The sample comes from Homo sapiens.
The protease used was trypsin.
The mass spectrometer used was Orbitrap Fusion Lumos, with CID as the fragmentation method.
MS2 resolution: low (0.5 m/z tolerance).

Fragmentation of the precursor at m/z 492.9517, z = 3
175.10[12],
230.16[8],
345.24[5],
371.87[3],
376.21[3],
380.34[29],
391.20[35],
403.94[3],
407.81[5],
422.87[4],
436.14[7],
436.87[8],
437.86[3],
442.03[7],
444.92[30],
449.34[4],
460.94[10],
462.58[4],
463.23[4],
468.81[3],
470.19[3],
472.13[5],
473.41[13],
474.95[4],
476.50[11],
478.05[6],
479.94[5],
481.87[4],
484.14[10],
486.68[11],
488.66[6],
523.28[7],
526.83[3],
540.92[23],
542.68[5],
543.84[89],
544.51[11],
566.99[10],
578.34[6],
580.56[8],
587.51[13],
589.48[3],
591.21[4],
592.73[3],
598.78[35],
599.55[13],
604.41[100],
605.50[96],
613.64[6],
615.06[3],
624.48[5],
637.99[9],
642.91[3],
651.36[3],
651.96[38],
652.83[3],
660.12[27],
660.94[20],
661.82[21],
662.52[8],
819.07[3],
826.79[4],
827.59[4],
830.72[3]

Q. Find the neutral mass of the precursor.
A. 1475.833 Da. Working: subtract the proton mass 1.00728 from the m/z, then multiply by 3.

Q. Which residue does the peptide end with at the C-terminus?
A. Arginine, written R.

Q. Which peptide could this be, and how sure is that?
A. (+229.16)-DK(+229.16)GIVDSER
Reliability: 0.99
Close rivals: none

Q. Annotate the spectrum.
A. 175.10 -> y1, 345.24 -> b1, 380.34 -> b3(2+), 391.20 -> y3, 436.87 -> b4(2+), 486.68 -> b5(2+), 543.84 -> b6(2+), 566.99 -> y8(2+), 587.51 -> b7(2+), 651.96 -> b8(2+)

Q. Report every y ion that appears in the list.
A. y1, y3 and y8.